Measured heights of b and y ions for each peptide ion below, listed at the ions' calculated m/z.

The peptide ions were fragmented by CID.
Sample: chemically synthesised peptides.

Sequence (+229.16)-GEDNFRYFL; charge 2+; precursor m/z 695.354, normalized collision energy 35
279.170 3 y2+
287.192 6 b1+
416.234 12 b2+
474.740 48 b6++
531.261 100 b3+
552.261 1 y8++
556.272 17 b7++
598.335 4 y4+
629.806 63 b8++
645.304 19 b4+
745.403 6 y5+
792.373 10 b5+
859.446 94 y6+
948.474 1 b6+
974.473 10 y7+
1103.516 2 y8+

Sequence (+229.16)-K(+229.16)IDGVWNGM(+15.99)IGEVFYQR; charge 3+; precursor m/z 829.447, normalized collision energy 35
408.273 12 b3++
436.784 1 b4++
466.241 1 y3+
486.318 4 b5++
579.358 2 b6++
579.784 1 y9++
587.428 1 b1+
613.309 3 y4+
636.379 6 b7++
664.890 3 b8++
665.316 3 y11++
712.378 3 y5+
738.408 7 b9++
758.356 1 y12++
794.950 5 b10++
807.890 100 y13++
815.539 4 b3+
841.420 2 y6+
887.982 5 b12++
898.442 8 y7+
937.516 4 b13++
950.457 1 y16++
971.629 3 b5+
1011.050 1 b14++
1011.526 4 y8+
1156.611 2 b16++
1157.708 2 b6+
1158.561 1 y9+
1215.583 2 y10+
1329.626 2 y11+
1671.795 2 y14+

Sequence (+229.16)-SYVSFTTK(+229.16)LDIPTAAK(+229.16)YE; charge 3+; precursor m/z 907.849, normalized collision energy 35
480.266 2 b2+
579.334 4 b3+
666.366 2 b4+
668.382 3 y3+
686.897 8 b8++
739.419 3 y4+
743.440 6 b9++
800.953 100 b10++
810.456 3 y5+
813.434 2 b5+
857.495 24 b11++
955.056 3 y13++
956.545 3 b13++
992.064 1 b14++
1008.556 26 y7+
1015.530 1 b7+
1027.582 2 b15++
1028.590 2 y14++
1072.106 7 y15++
1121.640 27 y8+
1203.172 2 y17++
1236.667 5 y9+
1349.751 3 y10+
1600.899 2 b10+
1713.983 1 b11+

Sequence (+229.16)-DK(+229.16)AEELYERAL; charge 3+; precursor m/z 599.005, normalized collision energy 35
345.197 24 b1+
351.731 11 b2++
359.240 22 y3+
387.250 13 b3++
451.771 59 b4++
488.283 7 y4+
511.761 2 y8++
516.292 98 b5++
572.834 54 b6++
651.346 15 y5+
654.366 41 b7++
718.887 100 b8++
725.909 80 y10++
764.430 43 y6+
893.473 22 y7+
1022.515 7 y8+
1093.552 7 y9+
1144.661 2 b6+

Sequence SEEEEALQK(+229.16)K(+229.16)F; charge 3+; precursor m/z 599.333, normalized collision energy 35
217.082 7 b2+
346.124 4 b3+
440.805 54 y3++
475.167 7 b4+
504.834 71 y4++
523.344 89 y2+
561.376 29 y5++
637.327 100 b9++
661.416 21 y7++
675.247 14 b6+
725.937 25 y8++
788.331 18 b7+
790.458 50 y9++
815.956 11 b10++
916.389 11 b8+

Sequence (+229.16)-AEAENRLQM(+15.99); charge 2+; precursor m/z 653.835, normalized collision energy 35
294.112 3 y2+
301.207 15 b1+
407.196 3 y3+
430.250 47 b2+
450.740 31 b6++
501.287 17 b3+
507.283 15 b7++
563.297 11 y4+
571.312 100 b8++
630.330 97 b4+
677.340 45 y5+
744.373 9 b5+
806.383 9 y6+
877.420 31 y7+
900.474 6 b6+
1006.462 20 y8+
1013.558 10 b7+
1141.616 6 b8+